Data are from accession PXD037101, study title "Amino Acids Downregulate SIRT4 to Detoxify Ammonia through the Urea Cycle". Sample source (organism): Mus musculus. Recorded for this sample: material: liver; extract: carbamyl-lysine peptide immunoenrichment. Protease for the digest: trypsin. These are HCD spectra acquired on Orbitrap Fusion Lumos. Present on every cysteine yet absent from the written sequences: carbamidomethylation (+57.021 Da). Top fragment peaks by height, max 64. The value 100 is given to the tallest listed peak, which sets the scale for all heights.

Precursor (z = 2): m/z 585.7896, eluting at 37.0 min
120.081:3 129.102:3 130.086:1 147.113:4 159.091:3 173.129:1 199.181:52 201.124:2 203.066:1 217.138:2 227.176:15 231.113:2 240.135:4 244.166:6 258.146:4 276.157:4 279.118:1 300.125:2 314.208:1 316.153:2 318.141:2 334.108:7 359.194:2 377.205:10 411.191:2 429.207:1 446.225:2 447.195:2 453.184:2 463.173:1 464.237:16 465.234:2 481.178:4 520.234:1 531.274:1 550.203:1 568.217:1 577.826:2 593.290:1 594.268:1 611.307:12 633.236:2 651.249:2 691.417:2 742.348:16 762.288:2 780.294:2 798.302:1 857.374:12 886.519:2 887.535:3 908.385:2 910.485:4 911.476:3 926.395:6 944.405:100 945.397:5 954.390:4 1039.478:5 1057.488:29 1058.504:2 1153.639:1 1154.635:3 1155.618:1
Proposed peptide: ILSDMFSTEK
Confidence: confident, 99%
Runners-up: -
Theoretical neutral mass: 1169.5638 Da; Precursor mass error: +0.7 ppm; Explained intensity: 81%; Backbone bonds with an ion: 9 of 9; Source protein: Carboxylesterase 1C (Ces1c, P23953); Protein positions: 96-105; Order taken from the database: none
Fragment annotation: 120.081 (Imm-F) | 129.102 (y1-H2O) | 130.086 (y1-NH3) | 147.113 (y1) | 173.129 (internal LS-CO) | 199.181 (a2) | 201.124 (internal LS) | 203.066 (internal SD) | 227.176 (b2) | 258.146 (y2-H2O) | 276.157 (y2) | 279.118 (internal MF) | 314.208 (b3) | 316.153 (internal LSD) | 334.108 (internal SDM) | 359.194 (y3-H2O) | 377.205 (y3) | 446.225 (y4-H2O) | 447.195 (internal LSDM) | 464.237 (y4) | 481.178 (internal SDMF) | 593.290 (y5-H2O) | 611.307 (y5) | 742.348 (y6) | 857.374 (y7) | 926.395 (y8-H2O) | 944.405 (y8) | 1039.478 (y9-H2O) | 1057.488 (y9)